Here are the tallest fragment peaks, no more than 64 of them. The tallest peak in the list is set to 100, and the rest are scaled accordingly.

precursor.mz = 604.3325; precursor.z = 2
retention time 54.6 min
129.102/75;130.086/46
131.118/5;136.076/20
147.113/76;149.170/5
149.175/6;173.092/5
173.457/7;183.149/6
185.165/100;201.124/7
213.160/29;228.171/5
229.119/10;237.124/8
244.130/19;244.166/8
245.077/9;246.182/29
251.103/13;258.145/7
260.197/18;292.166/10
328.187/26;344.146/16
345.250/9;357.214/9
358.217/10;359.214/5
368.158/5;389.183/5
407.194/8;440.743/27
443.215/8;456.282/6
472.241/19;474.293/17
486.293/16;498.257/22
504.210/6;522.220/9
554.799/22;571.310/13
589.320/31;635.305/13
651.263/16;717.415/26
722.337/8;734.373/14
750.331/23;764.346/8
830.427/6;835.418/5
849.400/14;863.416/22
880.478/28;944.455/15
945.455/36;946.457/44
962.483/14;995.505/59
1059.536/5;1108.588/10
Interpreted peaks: y1 +K (147.113) | y2 +V (246.182) | y3 +V (345.250) | y4 +E (474.293) | y5 +D (589.320) | y6 +K (717.415) | y6^2+ (359.214) | y7 +Y (880.478) | y7^2+ (440.743) | y8 +D (995.505) | y8^2+ (498.257) | y9 +L (1108.588) | y9^2+ (554.799) | b2 +VL (213.160) | b3 +D (328.187) | b6 +YKD (734.373) | b7 +E (863.416) | b8 +V (962.483) | y1-18 (129.102) | y1-17 (130.086) | y2-18 (228.171) | y4-18 (456.282) | y5-18 (571.310) | b8-17 (945.455) | a2 (185.165) | a7 (835.418) | internal LD-28 (201.124) | internal LD (229.119) | internal KD (244.130) | internal DE (245.077) | internal YK (292.166) | internal DEV (344.146) | internal DYK (407.194) | internal DEVV (443.215) | internal KDEV (472.241) | internal DYKD (522.220) | imm Y (136.076)
Ranking:
1) VLDYKDEVVK - very strong
Mods: none
Chemical formula: C55H90N12O18
Monoisotopic mass: 1206.6496 Da
Mass error: +0.7 ppm
Share of listed intensity explained: 75%
Protein match: Putative dipeptidase (pepD2, D5RFX7)
Taxon: Fusobacterium nucleatum
Observed mass: 1206.650 Da
Order not fixed by the main ion series: none

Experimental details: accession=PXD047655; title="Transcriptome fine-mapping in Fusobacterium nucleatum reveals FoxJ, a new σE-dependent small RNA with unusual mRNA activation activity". Taxonomy: Fusobacterium nucleatum subsp. nucleatum ATCC 23726. The sample: strain: ATCC 23726; material: cells; genome: NZ_CP028109.1. The protease used was trypsin. The instrument in this experiment was Orbitrap Fusion; ions were fragmented by HCD.